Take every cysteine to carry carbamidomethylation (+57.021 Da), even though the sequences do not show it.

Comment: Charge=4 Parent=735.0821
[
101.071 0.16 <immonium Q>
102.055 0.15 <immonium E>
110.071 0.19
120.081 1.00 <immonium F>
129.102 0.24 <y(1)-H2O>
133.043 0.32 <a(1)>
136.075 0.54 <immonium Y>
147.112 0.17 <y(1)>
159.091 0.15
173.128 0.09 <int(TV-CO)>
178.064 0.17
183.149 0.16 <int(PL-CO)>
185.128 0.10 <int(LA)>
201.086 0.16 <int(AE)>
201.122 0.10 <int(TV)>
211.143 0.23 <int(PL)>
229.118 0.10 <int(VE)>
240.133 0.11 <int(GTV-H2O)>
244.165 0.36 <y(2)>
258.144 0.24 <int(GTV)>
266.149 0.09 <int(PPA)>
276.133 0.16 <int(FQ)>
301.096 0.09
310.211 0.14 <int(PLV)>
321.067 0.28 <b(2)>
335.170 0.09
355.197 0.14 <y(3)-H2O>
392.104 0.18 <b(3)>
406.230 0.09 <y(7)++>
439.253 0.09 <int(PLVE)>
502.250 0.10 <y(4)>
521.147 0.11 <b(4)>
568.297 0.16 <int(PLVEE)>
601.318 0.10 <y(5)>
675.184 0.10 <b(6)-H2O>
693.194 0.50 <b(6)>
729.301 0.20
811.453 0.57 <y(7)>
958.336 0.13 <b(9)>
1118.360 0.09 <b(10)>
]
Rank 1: CCAEGDPPACYGTVLAEFQPLVEEPK
ID confidence: probable
Mods: only the fixed ones; Elemental formula: C127H193N31O43S3; Bond coverage: 11 of 25; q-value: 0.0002; Protein's organism: Rattus norvegicus; Observed mass: 2936.299 Da

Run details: Sample: Rattus norvegicus. The sample: method: nanoLC-MS/MS, data-dependent acquisition, label-free. Peptides were produced with trypsin as the protease.